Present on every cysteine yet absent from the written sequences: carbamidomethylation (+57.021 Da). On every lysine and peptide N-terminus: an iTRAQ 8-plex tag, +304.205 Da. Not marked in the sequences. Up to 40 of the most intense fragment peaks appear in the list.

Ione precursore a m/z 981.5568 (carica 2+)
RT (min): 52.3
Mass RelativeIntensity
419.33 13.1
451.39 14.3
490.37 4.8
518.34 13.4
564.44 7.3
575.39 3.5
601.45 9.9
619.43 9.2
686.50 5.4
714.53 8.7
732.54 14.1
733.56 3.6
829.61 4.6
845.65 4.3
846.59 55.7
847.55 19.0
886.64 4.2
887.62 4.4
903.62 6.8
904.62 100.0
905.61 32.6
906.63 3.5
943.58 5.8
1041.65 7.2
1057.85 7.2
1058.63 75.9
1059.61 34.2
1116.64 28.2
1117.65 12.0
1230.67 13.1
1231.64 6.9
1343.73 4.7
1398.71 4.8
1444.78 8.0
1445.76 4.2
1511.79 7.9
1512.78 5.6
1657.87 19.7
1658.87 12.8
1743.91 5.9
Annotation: 419.33: b1+, 451.39: y1+, 490.37: a2+, 518.34: b2+, 564.44: y2+, 601.45: b3-H2O+, 619.43: b3+, 714.53: b4-H2O+, 732.54: b4+, 733.56: b4+ iso1, 829.61: b5-NH3+, 846.59: b5+, 847.55: b5+ iso1, 886.64: y5-H2O+, 887.62: y5-NH3+, 904.62: y5+, 905.61: y5+ iso1, 943.58: b6+, 1041.65: b7-NH3+, 1058.63: b7+, 1059.61: b7+ iso1, 1116.64: y7+, 1117.65: y7+ iso1, 1230.67: y8+, 1231.64: y8+ iso1, 1343.73: y9+, 1398.71: b10+, 1444.78: y10+, 1445.76: y10+ iso1, 1511.79: b11+, 1512.78: b11+ iso1
Assignment: NVTLNPDPNEIK
Chance of being right: 99%
PTMs: only the fixed ones
Calculated monoisotopic mass: 1961.1043 Da
Backbone bonds with an ion: 9 of 11
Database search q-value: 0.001
Protein match: Isopentenyl-diphosphate Delta-isomerase 1 (Idi1, O35760)
Stretches of unproven order: P8-E10

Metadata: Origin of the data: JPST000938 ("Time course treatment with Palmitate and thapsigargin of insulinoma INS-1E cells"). Species of origin: Rattus rattus. The digest was prepared with trypsin. Spectra were recorded on LTQ Orbitrap Velos using CID fragmentation. MS2 resolution: low (0.5 m/z tolerance).